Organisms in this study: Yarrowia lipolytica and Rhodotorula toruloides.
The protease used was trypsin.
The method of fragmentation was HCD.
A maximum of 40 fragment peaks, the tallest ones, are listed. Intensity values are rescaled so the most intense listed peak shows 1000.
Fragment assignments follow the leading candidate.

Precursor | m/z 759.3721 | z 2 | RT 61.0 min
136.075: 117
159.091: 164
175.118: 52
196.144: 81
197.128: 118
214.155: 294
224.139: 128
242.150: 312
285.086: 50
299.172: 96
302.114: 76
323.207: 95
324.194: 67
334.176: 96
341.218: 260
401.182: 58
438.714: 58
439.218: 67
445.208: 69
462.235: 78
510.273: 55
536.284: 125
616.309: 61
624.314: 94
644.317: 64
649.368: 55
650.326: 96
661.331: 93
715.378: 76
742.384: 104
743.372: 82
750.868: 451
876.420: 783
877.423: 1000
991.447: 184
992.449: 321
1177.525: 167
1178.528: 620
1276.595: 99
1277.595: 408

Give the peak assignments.
175.12 is y1 +R | 536.28 is y4 +PYT | 650.33 is y5 +N | 876.42 is y7 +PE | 438.71 is y7(2+) | 991.45 is y8 +D | 1177.53 is y9 +W | 1276.60 is y10 +V | 242.15 is b2 +QL | 341.22 is b3 +V | 224.14 is b2-18 | 323.21 is b3-18 | 324.19 is b3-17 | 510.27 is b4-17 | 624.31 is b5-18 | 214.16 is a2 | 302.11 is int WD | 401.18 is int VWD | 136.08 is imm(Y) | 159.09 is imm(W)

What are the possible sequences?
QLVWDPENPYTR
Estimated probability: 99%

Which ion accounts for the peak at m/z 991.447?
The m/z 991.447 peak is y8, meaning the last 8 residues (DPENPYTR), charge 1+.

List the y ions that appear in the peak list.
y1, y4, y5, y7, y8, y9 and y10.